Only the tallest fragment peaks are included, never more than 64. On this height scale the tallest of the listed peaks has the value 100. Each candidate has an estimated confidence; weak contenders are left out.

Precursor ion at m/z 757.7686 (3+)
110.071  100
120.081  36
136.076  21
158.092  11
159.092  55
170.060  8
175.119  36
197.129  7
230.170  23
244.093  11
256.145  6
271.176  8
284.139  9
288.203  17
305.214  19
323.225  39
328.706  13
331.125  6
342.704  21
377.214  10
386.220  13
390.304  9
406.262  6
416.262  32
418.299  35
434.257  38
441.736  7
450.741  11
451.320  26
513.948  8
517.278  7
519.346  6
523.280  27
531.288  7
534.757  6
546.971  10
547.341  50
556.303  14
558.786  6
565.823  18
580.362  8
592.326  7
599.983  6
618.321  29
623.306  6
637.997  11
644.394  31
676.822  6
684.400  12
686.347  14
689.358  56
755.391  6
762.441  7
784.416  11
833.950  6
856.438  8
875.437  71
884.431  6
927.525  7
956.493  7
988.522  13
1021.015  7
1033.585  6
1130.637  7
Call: (+304.21)-IPEPWITPPDLQEK(+304.21)
Probability: 0.98
Could also be: none
PTMs: a TMTpro tag on the N-terminus and a TMTpro tag on K14; Calculated mass: 2270.2808 Da; Protein: Zinc finger protein RFP (TRIM27, P14373); Observed mass: 2270.284 Da
Ion assignments: 159.09 [imm. W], 305.21 [tag ion], 390.30 [a1], 418.30 [b1], 451.32 [y1], 565.82 [y7 2+], 580.36 [y2], 644.39 [b3], 927.53 [b5], 1033.59 [y6], 1130.64 [y7]

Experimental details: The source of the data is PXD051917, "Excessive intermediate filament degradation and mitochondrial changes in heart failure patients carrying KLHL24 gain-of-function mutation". This sample is of Homo sapiens origin. The peptides come from proteins digested with trypsin. Data were collected with HCD fragmentation on Orbitrap Exploris 480.